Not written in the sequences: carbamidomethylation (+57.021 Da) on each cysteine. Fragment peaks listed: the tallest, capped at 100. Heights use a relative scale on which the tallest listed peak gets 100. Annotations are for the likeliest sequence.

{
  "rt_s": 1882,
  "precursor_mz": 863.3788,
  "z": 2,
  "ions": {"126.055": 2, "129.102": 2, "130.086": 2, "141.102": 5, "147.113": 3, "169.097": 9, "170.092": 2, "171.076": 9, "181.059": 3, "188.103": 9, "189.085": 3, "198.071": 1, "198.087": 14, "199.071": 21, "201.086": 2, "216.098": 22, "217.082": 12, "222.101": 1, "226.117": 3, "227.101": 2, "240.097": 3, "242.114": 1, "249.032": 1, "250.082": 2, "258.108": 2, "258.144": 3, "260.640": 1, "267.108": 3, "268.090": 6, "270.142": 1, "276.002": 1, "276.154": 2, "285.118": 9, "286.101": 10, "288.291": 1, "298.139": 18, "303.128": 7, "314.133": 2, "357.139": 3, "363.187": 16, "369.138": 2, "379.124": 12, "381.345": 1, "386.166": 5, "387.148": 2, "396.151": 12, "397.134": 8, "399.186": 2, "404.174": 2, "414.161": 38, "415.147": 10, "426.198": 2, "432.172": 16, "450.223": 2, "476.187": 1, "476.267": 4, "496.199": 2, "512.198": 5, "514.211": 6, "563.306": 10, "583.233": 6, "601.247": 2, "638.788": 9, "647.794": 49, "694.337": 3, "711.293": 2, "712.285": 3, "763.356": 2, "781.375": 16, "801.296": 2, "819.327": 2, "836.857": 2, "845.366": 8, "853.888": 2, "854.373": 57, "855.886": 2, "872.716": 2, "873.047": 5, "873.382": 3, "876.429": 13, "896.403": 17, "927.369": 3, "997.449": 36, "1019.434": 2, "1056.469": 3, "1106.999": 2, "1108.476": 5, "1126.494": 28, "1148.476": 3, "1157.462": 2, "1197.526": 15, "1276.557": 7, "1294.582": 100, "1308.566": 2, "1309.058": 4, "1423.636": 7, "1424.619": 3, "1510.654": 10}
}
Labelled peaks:
y1-18 129.10
y1-17 130.09
internal PA-28 141.10
y1 147.11
internal PA 169.10
a2 188.10
internal SQ[+0.9840]-28 189.09
b2-18 198.09
b2-17 199.07
internal AE 201.09
b2 216.10
internal SQ[+0.9840] 217.08
internal Q[+0.9840]P 227.10
y2-18 258.14
y2 276.15
b3-18 285.12
b3-17 286.10
internal Q[+0.9840]PA 298.14
b3 303.13
internal SQ[+0.9840]P 314.13
y3 363.19
internal PAET 399.19
a4 404.17
b4-18 414.16
b4-17 415.15
b4 432.17
y4 476.27
b5-17 512.20
internal PAETD 514.21
y5 563.31
b6-17 583.23
internal PAETDS 601.25
y12-18^2 638.79
y12^2 647.79
y6 694.34
b7-18 711.29
b7-17 712.29
y7-18 763.36
y7 781.38
precursor-18^2 854.37
y8 896.40
b9-18 927.37
y9 997.45
y10-18 1108.48
y10 1126.49
y11 1197.53
y12-18 1276.56
y12 1294.58
y13 1423.64
y14 1510.65
Peptide matches:
* QSSQ[+0.9840]PAETDSMSLSEK | 99%
Chemical formula: C68H112N18O32S; Calculated mass: 1724.7411 Da; Cleavages seen: 14 of 15; Protein: Zinc finger C3HC-type protein 1 (ZC3HC1, Q86WB0); Position in protein: 470-485; Taxon: Homo sapiens

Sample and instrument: The origin of the sample is Homo sapiens. Proteolysis: trypsin. Tandem mass spectra were obtained by HCD.